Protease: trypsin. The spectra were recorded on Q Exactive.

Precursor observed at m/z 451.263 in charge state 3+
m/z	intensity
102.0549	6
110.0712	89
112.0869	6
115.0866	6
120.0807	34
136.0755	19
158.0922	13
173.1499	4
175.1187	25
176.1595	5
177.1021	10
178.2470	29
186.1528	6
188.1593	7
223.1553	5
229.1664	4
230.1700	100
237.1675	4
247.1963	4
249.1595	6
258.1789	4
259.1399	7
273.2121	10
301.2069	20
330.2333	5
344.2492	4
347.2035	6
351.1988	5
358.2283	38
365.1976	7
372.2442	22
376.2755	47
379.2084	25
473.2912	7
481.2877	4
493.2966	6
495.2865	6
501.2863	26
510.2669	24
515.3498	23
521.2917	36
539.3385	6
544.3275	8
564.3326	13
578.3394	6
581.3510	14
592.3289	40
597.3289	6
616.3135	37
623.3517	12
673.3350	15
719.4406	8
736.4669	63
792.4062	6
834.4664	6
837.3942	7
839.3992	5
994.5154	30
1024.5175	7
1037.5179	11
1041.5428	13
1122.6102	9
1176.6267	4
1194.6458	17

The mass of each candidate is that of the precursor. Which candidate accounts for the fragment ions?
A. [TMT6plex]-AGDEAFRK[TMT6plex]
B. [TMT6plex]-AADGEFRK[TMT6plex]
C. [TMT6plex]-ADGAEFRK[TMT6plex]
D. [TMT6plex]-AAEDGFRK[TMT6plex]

The answer is D, [TMT6plex]-AAEDGFRK[TMT6plex]. Matched fragment ions of the b and y series: 4 for A, 4 for B, 3 for C and 7 for D.

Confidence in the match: 99%
Ion assignments:
376.2755: y1
736.4669: y4
351.1988: y7 3+
301.2069: b1
372.2442: b2
501.2863: b3
616.3135: b4
673.3350: b5
515.3498: y2-NH3
258.1789: y2-NH3 2+
719.4406: y4-NH3
834.4664: y5-NH3
273.2121: a1
344.2492: a2
473.2912: a3
102.0549: Imm-E
112.0869: Imm-R-NH3
120.0807: Imm-F
230.1700: cleaved tag